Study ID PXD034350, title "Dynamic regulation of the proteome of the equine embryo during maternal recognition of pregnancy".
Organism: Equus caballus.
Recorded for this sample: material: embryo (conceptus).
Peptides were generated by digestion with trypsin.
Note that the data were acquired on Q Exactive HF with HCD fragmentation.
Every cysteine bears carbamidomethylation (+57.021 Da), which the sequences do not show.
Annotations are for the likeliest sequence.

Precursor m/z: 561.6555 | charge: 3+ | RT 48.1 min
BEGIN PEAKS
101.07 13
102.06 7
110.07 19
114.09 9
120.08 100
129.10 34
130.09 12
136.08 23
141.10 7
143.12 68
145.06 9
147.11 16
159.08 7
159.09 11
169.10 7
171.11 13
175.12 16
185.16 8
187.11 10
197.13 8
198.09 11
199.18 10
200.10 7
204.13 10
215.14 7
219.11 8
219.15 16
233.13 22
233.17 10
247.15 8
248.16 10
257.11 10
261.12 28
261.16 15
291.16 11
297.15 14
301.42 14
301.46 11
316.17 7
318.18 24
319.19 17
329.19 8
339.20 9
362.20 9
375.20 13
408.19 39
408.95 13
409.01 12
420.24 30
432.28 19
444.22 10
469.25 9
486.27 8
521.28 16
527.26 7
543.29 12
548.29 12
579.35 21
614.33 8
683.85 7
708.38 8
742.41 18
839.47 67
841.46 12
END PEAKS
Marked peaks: 101.07 is imm Q; 120.08 is imm F; 129.10 is y1-H2O; 130.09 is y1-NH3; 136.08 is imm Y; 143.12 is a2; 147.11 is y1; 169.10 is int SV-H2O; 171.11 is b2; 187.11 is int SV; 219.15 is int FV-CO; 233.13 is int PY-CO; 247.15 is int FV; 248.16 is y2; 261.12 is int PY; 318.18 is b3; 319.19 is y3; 408.19 is int PYF; 420.24 is y7++; 432.28 is y4; 521.28 is int LPYF; 579.35 is y5; 614.33 is b6-H2O; 742.41 is y6; 839.47 is y7
Putative peptide: GIFVQSVLPYFIATK
Confidence: secure
Alternative assignments: none
Mods: none
Calculated monoisotopic mass: 1681.9443 Da
Measured neutral mass: 1681.945 Da